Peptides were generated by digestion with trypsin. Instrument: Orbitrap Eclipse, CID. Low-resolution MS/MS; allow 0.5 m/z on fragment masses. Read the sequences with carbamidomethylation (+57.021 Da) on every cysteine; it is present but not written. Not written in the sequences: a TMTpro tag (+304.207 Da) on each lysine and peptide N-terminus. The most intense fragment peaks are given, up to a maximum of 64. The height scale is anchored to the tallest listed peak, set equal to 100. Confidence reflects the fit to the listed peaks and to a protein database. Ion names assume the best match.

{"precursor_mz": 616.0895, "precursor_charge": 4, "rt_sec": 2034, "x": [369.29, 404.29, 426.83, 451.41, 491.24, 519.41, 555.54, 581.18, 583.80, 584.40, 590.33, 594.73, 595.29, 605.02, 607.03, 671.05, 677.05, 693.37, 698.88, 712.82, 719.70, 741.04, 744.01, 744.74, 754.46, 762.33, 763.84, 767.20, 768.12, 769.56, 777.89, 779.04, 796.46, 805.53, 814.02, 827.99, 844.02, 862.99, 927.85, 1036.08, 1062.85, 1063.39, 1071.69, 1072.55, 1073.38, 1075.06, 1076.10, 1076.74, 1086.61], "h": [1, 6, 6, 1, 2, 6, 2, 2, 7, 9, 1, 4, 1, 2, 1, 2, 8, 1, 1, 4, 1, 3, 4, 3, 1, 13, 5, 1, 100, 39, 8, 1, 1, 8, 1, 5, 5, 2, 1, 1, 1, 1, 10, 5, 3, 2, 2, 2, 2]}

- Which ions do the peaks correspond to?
  y(9)++ = 677.05, y(11)++ = 805.53, y(7)++ = 583.80, y(4)++ = 404.29, y(6)++ = 519.41, b(2)++ = 426.83, b(9)++ = 827.99, b(7)++ = 712.82, y(10)++ = 741.04, b(4)++ = 555.54

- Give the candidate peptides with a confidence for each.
  KDEQEGETEAERK
Posterior probability: 99%

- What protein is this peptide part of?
  Sodium/potassium/calcium exchanger 1 (Slc24a1, Q91WD8), residues 737 to 749.